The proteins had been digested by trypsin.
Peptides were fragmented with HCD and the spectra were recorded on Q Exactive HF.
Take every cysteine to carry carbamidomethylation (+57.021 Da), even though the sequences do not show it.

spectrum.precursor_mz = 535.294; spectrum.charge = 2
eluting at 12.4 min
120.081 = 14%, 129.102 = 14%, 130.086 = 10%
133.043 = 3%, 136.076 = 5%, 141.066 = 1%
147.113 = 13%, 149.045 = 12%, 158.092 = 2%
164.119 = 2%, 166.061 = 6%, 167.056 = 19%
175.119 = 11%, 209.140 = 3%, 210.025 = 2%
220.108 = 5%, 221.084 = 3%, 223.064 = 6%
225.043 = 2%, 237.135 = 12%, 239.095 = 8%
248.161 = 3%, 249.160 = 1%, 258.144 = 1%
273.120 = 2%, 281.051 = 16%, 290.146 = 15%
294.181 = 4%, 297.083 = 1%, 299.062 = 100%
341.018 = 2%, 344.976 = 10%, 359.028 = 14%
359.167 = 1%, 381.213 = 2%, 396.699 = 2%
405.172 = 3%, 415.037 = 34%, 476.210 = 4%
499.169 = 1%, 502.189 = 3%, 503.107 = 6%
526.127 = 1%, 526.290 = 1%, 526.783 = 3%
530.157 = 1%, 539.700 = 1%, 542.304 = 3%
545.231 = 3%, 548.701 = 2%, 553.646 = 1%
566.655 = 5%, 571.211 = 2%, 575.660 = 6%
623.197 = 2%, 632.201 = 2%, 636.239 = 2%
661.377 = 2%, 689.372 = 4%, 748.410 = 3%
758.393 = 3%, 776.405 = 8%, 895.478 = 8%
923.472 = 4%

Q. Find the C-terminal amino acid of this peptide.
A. The residue is lysine (K).

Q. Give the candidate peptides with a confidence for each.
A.
* RIQSGFSFK (prob. 98%)

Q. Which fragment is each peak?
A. 120.081 -> immonium F, 129.102 -> y1-H2O, 130.086 -> y1-NH3, 147.113 -> y1, 294.181 -> y2, 381.213 -> y3, 526.290 -> prec-H2O^2+, 526.783 -> prec-NH3^2+, 542.304 -> b5, 661.377 -> a6, 689.372 -> b6, 748.410 -> a7, 758.393 -> b7-H2O, 776.405 -> b7, 895.478 -> a8, 923.472 -> b8

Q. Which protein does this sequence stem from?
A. Regulator of microtubule dynamics protein 3 (RMDN3, Q96TC7), residues 341 to 349.

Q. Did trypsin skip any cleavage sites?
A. 1: after R1.

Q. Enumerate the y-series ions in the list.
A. y1, y2 and y3.